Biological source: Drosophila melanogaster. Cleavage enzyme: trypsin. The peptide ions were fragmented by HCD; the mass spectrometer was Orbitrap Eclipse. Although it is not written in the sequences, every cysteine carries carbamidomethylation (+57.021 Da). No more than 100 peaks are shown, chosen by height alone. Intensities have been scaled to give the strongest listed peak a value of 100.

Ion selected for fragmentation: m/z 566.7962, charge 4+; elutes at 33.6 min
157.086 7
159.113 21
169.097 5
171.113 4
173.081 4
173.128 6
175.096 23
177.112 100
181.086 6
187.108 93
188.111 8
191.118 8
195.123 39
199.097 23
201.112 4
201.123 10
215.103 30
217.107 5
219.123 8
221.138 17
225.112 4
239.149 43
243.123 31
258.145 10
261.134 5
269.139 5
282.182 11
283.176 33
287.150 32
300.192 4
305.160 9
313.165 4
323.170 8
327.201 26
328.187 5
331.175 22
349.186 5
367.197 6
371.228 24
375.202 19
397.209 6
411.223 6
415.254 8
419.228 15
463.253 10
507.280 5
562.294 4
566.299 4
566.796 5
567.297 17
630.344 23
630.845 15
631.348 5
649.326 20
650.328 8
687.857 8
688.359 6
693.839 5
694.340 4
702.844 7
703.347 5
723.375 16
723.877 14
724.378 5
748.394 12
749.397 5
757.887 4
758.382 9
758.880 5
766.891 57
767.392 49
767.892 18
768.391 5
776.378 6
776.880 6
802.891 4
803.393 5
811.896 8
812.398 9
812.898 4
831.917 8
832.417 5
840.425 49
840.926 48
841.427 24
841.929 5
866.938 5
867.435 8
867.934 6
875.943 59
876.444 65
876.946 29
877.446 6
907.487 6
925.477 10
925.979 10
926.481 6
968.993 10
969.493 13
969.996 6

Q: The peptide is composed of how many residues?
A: 21 residues long.

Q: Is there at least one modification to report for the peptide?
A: The answer is no.

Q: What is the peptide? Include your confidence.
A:
  DVLSVAFSADNRQIVSGSRDK - 99%

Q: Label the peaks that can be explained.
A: y(4)+++ = 169.10 | a(2)+ = 187.11 | a(2)+ M+1 = 188.11 | y(3)-NH3++ = 201.11 | b(2)+ = 215.10 | internal-SVA = 258.15 | a(3)+ = 300.19 | b(3)+ = 328.19 | internal-LSVA = 371.23 | b(4)-H2O+ = 397.21 | y(5)+ = 562.29 | precursor++++ = 566.80 | y(11)++ = 630.34 | y(11)++ M+1 = 630.85 | y(11)++ M+2 = 631.35 | y(6)+ = 649.33 | y(6)+ M+1 = 650.33 | y(12)++ = 687.86 | y(12)++ M+1 = 688.36 | b(13)-NH3++ = 693.84 | b(13)-NH3++ M+1 = 694.34 | y(13)++ = 723.38 | y(13)++ M+1 = 723.88 | y(13)++ M+2 = 724.38 | y(7)+ = 748.39 | y(7)+ M+1 = 749.40 | y(14)-H2O++ = 757.89 | y(14)-NH3++ = 758.38 | y(14)-NH3++ M+1 = 758.88 | y(14)++ = 766.89 | y(14)++ M+1 = 767.39 | y(14)++ M+2 = 767.89 | y(14)++ M+3 = 768.39 | y(15)-NH3++ = 831.92 | y(15)-NH3++ M+1 = 832.42 | y(15)++ = 840.43 | y(15)++ M+1 = 840.93 | y(15)++ M+2 = 841.43 | y(15)++ M+3 = 841.93 | y(16)-H2O++ = 866.94 | y(16)-NH3++ = 867.44 | y(16)-NH3++ M+1 = 867.93 | y(16)++ = 875.94 | y(16)++ M+1 = 876.44 | y(16)++ M+2 = 876.95 | y(16)++ M+3 = 877.45 | y(17)++ = 925.48 | y(17)++ M+1 = 925.98 | y(17)++ M+2 = 926.48 | y(18)++ = 968.99 | y(18)++ M+1 = 969.49 | y(18)++ M+2 = 970.00

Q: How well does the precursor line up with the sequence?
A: Error in ppm: 0.0 (calculated m/z 566.7962).